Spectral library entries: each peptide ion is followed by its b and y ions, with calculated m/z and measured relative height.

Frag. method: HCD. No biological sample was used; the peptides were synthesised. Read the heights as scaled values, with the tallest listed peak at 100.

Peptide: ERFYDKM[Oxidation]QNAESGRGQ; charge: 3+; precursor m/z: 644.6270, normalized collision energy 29
147.076	7	y1
204.098	3	y2
286.151	10	b2
417.220	17	y4
493.724	7	b7(2+)
504.252	59	y5
547.238	7	y10(2+)
557.753	21	b8(2+)
596.283	21	b4
611.286	14	y11(2+)
614.774	14	b9(2+)
633.295	100	y6
650.293	10	b10(2+)
704.332	66	y7
711.310	34	b5
818.375	41	y8
823.865	3	y14(2+)
839.405	31	b6
946.434	17	y9
986.440	3	b7

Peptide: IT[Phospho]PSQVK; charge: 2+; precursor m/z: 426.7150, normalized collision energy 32
147.113	11	y1
246.181	10	y2
279.666	16	y5(2+)
295.105	16	b2
374.240	11	y3
461.272	36	y4
558.325	100	y5
739.339	2	y6

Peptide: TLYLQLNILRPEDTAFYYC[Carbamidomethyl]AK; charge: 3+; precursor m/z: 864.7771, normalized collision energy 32
147.113	18	y1
215.139	100	b2
218.150	24	y2
491.286	7	b4
541.244	38	y4
619.345	4	b5
704.307	21	y5
732.429	2	b6
760.846	20	y12(2+)
817.388	24	y13(2+)
846.472	4	b7
851.376	15	y6
873.930	11	y14(2+)
930.951	38	y15(2+)
987.493	51	y16(2+)
1023.460	14	y8
1051.522	56	y17(2+)
1108.064	38	y18(2+)
1138.487	4	y9
1189.596	43	y19(2+)
1364.583	18	y11
1633.768	2	y13
1973.979	2	y16